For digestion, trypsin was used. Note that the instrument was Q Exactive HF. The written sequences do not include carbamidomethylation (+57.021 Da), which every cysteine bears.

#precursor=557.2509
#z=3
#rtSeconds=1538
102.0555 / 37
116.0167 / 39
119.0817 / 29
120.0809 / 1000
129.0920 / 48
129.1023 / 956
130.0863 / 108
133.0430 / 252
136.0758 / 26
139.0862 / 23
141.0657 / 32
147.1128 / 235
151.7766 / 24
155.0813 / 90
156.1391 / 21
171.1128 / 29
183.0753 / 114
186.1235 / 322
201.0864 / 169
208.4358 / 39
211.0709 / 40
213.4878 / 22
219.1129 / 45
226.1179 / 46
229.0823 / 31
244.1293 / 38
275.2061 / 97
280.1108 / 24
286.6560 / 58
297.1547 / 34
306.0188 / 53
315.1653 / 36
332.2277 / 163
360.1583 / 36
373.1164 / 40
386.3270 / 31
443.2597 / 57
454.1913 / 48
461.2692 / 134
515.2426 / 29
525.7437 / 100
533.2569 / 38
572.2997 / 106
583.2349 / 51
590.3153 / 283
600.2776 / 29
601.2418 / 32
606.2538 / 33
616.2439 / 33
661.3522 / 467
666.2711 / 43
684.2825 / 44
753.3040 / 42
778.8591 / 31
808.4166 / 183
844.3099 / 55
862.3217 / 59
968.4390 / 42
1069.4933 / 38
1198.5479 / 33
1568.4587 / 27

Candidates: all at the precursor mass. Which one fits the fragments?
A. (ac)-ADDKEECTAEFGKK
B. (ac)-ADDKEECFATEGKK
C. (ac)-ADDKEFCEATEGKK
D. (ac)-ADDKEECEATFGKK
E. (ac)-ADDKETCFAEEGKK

(ac)-ADDKETCFAEEGKK, labeled E. Ion matches (b and y): 8 for A, 9 for B, 9 for C, 8 for D and 14 for E.

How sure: 90%
Peak assignments:
147.1128  y1
275.2061  y2
332.2277  y3
461.2692  y4
590.3153  y5
661.3522  y6
808.4166  y7
968.4390  y8
1069.4933  y9
1198.5479  y10
778.8591  y13^2+
229.0823  b2
601.2418  b5
862.3217  b7
129.1023  y1-H2O
130.0863  y1-NH3
443.2597  y4-H2O
572.2997  y5-H2O
286.6560  y5-H2O^2+
211.0709  b2-H2O
454.1913  b4-H2O
583.2349  b5-H2O
684.2825  b6-H2O
844.3099  b7-H2O
753.3040  b13-H2O^2+
201.0864  a2
186.1235  internal GK
219.1129  internal FA
244.1293  internal DK
297.1547  internal EGK-H2O
315.1653  internal EGK
102.0555  immonium E
120.0809  immonium F
133.0430  immonium C(cam)